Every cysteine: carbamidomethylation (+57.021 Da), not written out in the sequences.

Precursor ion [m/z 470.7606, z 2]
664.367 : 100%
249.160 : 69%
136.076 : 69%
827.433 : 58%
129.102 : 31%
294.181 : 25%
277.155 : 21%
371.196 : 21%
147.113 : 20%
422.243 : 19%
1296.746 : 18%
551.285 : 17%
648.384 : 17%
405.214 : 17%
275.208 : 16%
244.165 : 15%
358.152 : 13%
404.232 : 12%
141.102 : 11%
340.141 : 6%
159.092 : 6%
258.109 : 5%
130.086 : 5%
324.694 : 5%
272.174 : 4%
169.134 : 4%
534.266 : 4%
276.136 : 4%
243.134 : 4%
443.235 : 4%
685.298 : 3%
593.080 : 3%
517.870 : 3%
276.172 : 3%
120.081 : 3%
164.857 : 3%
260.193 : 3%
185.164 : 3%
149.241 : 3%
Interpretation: LYLEQFK
Certainty: 0.99
Formula: C46H69N9O12
Theoretical neutral mass: 939.5066 Da
Mass error: +0.1 ppm
Explained intensity: 78%
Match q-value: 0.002
Precursor neutral mass: 939.507 Da
Residues whose order the peaks leave open: none
Marked peaks:
664.367 : 100% = y5
249.160 : 69% = a2
136.076 : 69% = immonium Y
827.433 : 58% = y6
129.102 : 31% = y1-H2O
294.181 : 25% = y2
277.155 : 21% = b2
371.196 : 21% = LEQ internal
147.113 : 20% = y1
422.243 : 19% = y3
1296.746 : 18% = ?
551.285 : 17% = y4
648.384 : 17% = ?
405.214 : 17% = y3-NH3
275.208 : 16% = ?
244.165 : 15% = ?
358.152 : 13% = ?
404.232 : 12% = y3-H2O
141.102 : 11% = ?
340.141 : 6% = ?
159.092 : 6% = ?
258.109 : 5% = EQ internal
130.086 : 5% = y1-NH3
324.694 : 5% = ?
272.174 : 4% = ?
169.134 : 4% = ?
534.266 : 4% = y4-NH3
276.136 : 4% = QF internal
243.134 : 4% = LE internal
443.235 : 4% = ?
685.298 : 3% = ?
593.080 : 3% = ?
517.870 : 3% = ?
276.172 : 3% = y2-H2O
120.081 : 3% = immonium F
164.857 : 3% = ?
260.193 : 3% = ?
185.164 : 3% = ?
149.241 : 3% = ?

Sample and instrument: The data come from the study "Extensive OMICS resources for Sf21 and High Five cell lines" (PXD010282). The study covers Spodoptera frugiperda and Trichoplusia ni. Recorded for this sample: strain: High Five; material: cells; extract: tryptic peptides, high pH reversed-phase prefractionated; method: MaxQuant Andromeda peak list, HCD FTMS. Proteolytic enzyme: trypsin. Where isotope peaks gave a fragment's charge, it was converted to its singly charged m/z.